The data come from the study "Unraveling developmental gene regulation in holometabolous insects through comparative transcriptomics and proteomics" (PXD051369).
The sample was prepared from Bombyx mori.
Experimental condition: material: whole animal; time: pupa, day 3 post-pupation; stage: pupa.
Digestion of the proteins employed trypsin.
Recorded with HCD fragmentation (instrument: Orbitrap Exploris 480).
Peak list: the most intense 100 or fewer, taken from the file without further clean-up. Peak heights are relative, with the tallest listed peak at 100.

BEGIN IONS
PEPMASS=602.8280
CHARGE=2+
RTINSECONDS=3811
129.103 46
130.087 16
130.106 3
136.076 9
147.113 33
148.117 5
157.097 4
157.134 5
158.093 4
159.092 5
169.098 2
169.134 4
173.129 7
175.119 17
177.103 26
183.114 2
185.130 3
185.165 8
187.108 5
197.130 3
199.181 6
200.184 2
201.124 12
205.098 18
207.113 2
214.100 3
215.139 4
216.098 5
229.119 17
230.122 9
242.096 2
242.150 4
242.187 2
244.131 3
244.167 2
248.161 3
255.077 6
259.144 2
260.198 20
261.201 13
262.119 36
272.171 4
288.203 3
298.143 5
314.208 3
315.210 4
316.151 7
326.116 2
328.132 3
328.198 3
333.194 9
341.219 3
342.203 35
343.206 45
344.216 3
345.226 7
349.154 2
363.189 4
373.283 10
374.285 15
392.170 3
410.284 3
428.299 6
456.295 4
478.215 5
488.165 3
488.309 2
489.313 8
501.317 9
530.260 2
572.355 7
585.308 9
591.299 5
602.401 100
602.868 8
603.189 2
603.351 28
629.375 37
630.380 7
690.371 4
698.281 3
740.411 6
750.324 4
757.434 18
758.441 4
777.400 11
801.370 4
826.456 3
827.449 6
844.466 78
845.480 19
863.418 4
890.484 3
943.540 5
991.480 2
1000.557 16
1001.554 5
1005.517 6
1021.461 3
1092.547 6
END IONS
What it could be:
#1 GFGVSQGAGVGIR, 0.99
Modified residues: none
Molecular formula: C52H85N17O16
Precursor mass error: +4.5 ppm
Bond coverage: 10 of 12
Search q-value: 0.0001
Precursor neutral mass: 1203.641 Da
Order not shown by the fragments: G1-F2, G9-V10
Labelled peaks: y1 175.119, y2 288.203, y3 345.226, y5 501.317, y6 572.355, y7 629.375, y8 757.434, y9 844.466, y10 943.540, y11 1000.557, b2 205.098, b3 262.119, y1-NH3 158.093, y3-NH3 328.198, y8-NH3 740.411, y9-H2O 826.456, a2 177.103, int GVS 244.131, y7 M+1 630.380, y8 M+1 758.441, y11 M+1 1001.554